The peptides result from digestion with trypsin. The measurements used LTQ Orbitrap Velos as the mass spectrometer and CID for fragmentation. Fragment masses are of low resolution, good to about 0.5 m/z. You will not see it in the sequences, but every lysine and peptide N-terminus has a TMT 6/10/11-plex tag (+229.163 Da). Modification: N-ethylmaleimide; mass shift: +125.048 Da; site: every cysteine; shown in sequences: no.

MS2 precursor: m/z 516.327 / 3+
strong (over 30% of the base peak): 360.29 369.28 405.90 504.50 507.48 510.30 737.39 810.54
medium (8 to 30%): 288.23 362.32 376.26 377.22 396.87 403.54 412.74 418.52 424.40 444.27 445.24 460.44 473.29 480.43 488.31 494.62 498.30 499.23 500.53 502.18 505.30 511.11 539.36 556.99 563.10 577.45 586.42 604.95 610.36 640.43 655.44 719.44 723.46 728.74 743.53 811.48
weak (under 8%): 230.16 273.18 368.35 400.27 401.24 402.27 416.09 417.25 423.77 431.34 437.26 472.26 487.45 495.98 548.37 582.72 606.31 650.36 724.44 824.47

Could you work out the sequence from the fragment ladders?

The precursor is at m/z 516.327, its charge is 3+, and its neutral mass is 1545.959 Da.

y series read C-terminus first; origin at water plus a proton (19.018):
y1 376.26: +357.24 = K(+229.16)
y2 539.36: +163.10 = Y
y3 640.43: +101.07 = T
y4 737.39: +96.96 = P
y5 824.47: +87.08 = S
Whole peptide (MH+) minus the last y ion: 722.50 = a gap that this step does not resolve

b series, read from the N-terminus, beginning at a proton (1.007):
b ion 610.36: +609.35 = a gap that this step does not resolve
b ion 723.46: +113.10 = L/I
b ion 810.54: +87.08 = S

That gives <gap 609.35>LSPTYK; these steps do not settle the rest. Leu and Ile weigh the same, so both are written L.

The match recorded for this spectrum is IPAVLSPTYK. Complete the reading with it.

[TMT6plex]-IPAV accounts for the 609.35 gap (calc. 609.405).
The whole peptide comes to 1545.954 Da, against 1545.959 measured.

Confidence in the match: 99%
Fragment assignments: 362.32: b5++, 369.28: y4++, 376.26: y1, 377.22: y1 isotope, 396.87: b6-H2O++, 405.90: b6++, 412.74: y5++, 445.24: b7-H2O++, 495.98: b8-H2O++, 504.50: b8++, 510.30: precursor-H2O+++, 539.36: y2, 577.45: b9-H2O++, 586.42: b9++, 610.36: b4, 640.43: y3, 719.44: y4-H2O, 723.46: b5, 724.44: b5 isotope, 737.39: y4, 810.54: b6, 811.48: b6 isotope, 824.47: y5